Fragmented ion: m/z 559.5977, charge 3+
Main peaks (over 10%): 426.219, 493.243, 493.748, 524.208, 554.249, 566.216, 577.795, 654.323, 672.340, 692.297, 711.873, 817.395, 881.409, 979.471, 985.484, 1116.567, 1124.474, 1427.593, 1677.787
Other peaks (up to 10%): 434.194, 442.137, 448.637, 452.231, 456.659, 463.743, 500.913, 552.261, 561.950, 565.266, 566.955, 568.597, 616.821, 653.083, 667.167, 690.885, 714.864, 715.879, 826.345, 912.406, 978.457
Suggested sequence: HEEQPAPAYEVHNR
Probability: 0.90
PTMs: none; Elemental formula: C72H105N23O24; Theoretical neutral mass: 1675.7703 Da; Error: +0.6 ppm; Share of listed intensity explained: 38%; Backbone bonds with an ion: 5 of 13; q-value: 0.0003
Assigned peaks: 426.219 = y3, 493.243 = y8(2+), 493.748 = y8(2+)+i, 524.208 = b4, 654.323 = y5, 692.297 = b6, 817.395 = y6, 985.484 = y8

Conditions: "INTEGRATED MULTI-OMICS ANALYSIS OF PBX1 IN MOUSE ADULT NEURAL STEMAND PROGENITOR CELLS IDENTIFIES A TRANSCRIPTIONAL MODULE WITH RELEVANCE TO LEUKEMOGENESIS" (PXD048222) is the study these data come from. Source species: Mus musculus. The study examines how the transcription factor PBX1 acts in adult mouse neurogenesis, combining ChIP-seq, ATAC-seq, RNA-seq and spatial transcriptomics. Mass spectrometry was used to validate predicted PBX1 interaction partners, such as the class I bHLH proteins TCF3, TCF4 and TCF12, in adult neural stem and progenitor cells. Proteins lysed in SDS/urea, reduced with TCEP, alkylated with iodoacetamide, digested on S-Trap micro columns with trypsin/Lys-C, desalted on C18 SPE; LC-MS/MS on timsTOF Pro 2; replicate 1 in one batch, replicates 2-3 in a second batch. enzyme=trypsin. Spectra were acquired on timsTOF Pro 2. Charge deconvolution was applied to those fragments whose charge was readable.